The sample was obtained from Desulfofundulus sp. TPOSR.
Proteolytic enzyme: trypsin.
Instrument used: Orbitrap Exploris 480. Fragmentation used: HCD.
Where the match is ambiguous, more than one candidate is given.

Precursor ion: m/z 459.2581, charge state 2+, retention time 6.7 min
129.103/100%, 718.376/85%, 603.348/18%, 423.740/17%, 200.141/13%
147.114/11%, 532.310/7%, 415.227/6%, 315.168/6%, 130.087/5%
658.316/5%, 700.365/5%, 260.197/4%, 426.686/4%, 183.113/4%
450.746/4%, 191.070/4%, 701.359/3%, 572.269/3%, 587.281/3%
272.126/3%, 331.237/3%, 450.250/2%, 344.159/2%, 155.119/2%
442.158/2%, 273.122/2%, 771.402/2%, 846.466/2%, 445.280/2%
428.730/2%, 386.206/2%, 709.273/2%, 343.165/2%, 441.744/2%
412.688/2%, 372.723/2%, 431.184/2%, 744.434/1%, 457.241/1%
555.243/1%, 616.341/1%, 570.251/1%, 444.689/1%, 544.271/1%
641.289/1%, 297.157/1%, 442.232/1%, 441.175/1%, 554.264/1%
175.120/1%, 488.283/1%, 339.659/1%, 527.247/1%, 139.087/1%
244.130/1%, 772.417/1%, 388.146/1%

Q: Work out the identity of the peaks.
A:
- y1, 147.114
- y2, 260.197
- y3, 331.237
- y4, 445.280
- y5, 532.310
- y6, 603.348
- y7, 718.376
- y8, 846.466
- y8^2+, 423.740
- b2, 200.141
- b3, 315.168
- b4, 386.206
- b6, 587.281
- b7, 658.316
- b8, 771.402
- y1-H2O, 129.103
- y1-NH3, 130.087
- y7-H2O, 700.365
- y7-NH3, 701.359
- y8-NH3^2+, 415.227
- b2-NH3, 183.113
- b3-H2O, 297.157
- b6-NH3, 570.251
- b7-NH3, 641.289
- p-H2O^2+, 450.250
- p-NH3^2+, 450.746
- KD internal, 244.130
- ASN internal, 273.122
- ASNA internal, 344.159
- DASN internal, 388.146

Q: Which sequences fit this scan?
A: {"AKDASNALK": "confident"}

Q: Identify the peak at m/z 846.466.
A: m/z 846.466 is y8: the last 8 residues (KDASNALK), charge 1+.